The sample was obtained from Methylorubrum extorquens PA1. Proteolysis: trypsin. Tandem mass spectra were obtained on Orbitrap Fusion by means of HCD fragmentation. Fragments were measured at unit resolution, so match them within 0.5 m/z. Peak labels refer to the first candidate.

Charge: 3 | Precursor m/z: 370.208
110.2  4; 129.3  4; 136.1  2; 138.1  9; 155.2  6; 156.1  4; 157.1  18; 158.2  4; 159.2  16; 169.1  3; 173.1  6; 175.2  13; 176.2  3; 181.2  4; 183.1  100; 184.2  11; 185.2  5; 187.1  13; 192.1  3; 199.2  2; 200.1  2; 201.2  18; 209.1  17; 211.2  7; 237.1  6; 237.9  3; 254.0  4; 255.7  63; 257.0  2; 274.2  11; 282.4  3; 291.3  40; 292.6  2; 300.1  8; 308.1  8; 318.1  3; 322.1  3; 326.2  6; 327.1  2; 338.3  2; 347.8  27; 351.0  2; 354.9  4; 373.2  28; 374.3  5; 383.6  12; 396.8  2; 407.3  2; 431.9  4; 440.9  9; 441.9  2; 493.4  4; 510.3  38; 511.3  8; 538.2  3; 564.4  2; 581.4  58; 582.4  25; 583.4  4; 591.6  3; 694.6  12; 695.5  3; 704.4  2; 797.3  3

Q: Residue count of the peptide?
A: A total of 10 residues.

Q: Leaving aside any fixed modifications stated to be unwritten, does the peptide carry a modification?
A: None to report.

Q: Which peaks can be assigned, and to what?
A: 175.2 y1 +R, 274.2 y2 +V, 373.2 y3 +V, 187.1 y3 2+, 510.3 y4 +H, 581.4 y5 +A, 291.3 y5 2+, 694.6 y6 +I, 347.8 y6 2+, 383.6 y7 2+ +A, 440.9 y8 2+ +D, 300.1 b6 2+, 157.1 y1-H2O, 211.2 b2-H2O, 326.2 b3-H2O, 201.2 a2, 255.7 y4 2+ or b5-H2O 2+, 110.2 Imm-H, 374.3 y3 13C, 511.3 y4 13C, 582.4 y5 13C, 695.5 y6 13C

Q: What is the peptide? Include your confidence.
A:
1) EVDAIAHVVR, 0.99

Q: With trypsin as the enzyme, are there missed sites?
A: No, none.

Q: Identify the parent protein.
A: Ribosome-binding ATPase YchF (ychF, A0AAX3W8B4), residues 97 to 106 (not unique: other genes encoding it, 1).

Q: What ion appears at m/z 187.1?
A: The annotation at m/z 187.1 is y3 2+, which stands for the last 3 residues (VVR), charge 2+.

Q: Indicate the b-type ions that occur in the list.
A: b6.